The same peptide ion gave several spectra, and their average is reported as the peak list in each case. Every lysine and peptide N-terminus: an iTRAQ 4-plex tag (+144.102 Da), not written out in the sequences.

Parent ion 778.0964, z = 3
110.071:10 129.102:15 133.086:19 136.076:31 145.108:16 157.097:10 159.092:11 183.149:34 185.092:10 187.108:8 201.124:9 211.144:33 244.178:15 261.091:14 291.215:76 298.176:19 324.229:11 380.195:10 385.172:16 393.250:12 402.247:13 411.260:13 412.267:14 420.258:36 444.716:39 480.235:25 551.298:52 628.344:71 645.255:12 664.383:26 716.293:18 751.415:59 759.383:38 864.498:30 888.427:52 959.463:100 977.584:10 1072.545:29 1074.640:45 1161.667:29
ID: VPATDMEALVSPLLSLMEK (prob. 0.99)
Theoretical neutral mass: 2331.2673 Da
Bond coverage: 16 of 18
Peak annotations: 145.108 is intact tag | 157.097 is int SP-CO | 183.149 is int PL-CO | 185.092 is int SP | 187.108 is int VS | 201.124 is int LS | 211.144 is int PL | 244.178 is b1 | 261.091 is int ME | 291.215 is y1 | 298.176 is int SPL | 324.229 is int PLL | 385.172 is int PATD | 402.247 is y2-H2O | 411.260 is int SPLL | 412.267 is b3 | 420.258 is y2 | 551.298 is y3 | 628.344 is b5 | 645.255 is int PATDME | 664.383 is y4 | 751.415 is y5 | 759.383 is b6 | 864.498 is y6 | 888.427 is b7 | 959.463 is b8 | 977.584 is y7 | 1072.545 is b9 | 1074.640 is y8 | 1161.667 is y9

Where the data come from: The sample is from Plasmodium falciparum. The method of fragmentation was HCD.